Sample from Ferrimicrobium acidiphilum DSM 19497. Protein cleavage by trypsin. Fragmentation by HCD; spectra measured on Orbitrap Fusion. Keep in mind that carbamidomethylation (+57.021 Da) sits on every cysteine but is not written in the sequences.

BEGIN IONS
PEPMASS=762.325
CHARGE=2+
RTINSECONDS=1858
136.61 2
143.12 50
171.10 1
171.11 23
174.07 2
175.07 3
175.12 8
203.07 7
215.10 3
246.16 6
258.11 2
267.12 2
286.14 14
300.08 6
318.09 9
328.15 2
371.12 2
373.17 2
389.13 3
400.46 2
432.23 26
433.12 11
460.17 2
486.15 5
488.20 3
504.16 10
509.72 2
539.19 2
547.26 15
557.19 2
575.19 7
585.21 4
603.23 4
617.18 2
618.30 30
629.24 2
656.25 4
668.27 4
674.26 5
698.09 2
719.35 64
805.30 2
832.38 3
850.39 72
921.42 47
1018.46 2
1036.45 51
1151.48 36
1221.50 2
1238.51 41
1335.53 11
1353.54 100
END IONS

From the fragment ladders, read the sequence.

In neutral form, the 2+ precursor at m/z 762.325 has a mass of 1522.635 Da.

y series, read from the C-terminus, beginning at water plus a proton (19.018):
y1 175.12: +156.10 = R
y2 246.16: +71.04 = A
y3 432.23: +186.07 = W
y4 547.26: +115.03 = D
y5 618.30: +71.04 = A
y6 719.35: +101.05 = T
y7 850.39: +131.04 = M
y8 921.42: +71.03 = A
y9 1036.45: +115.03 = D
y10 1151.48: +115.03 = D
y11 1238.51: +87.03 = S
y12 1353.54: +115.03 = D
From the last y ion up to MH+: 170.10 = a gap that may be A + V, or G + L/I (this step gives no order)

b ladder, starting at 1.007 for a proton, read from the N-terminus:
b2 171.11: +170.10 = a gap that may be A + V, or G + L/I (this step gives no order)
b3 286.14: +115.03 = D
b4 373.17: +87.03 = S
b5 488.20: +115.03 = D
b6 603.23: +115.03 = D
b7 674.26: +71.03 = A
b8 805.30: +131.04 = M

These steps get as far as <170.10>DSDDAMTADWAR, leaving the gaps open.

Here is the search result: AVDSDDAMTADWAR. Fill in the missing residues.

The gap of 170.10 is AV, calculated 170.106.
Total: 1522.636 Da calculated, 1522.635 Da from the precursor.

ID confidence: high
Fragment annotation:
y12	1353.54
y7	850.39
y6	719.35
y9	1036.45
a2	143.12
y8	921.42
y11	1238.51
y10	1151.48
y5	618.30
y3	432.23
b2	171.11
y4	547.26
b3	286.14
internal-DSDD	433.12
y12-H2O	1335.53
internal-DSD	318.09
y1	175.12
internal-DS	203.07
internal-DSD-H2O	300.08
y2	246.16
b7	674.26
y12-H2O(2+)	668.27
b6	603.23
b7-H2O	656.25
b6-H2O	585.21
y7-H2O	832.38
internal-SDDA	389.13
internal-DS-CO	175.07
internal-VD	215.10
b5	488.20
b8	805.30
b4	373.17
y9-H2O(2+)	509.72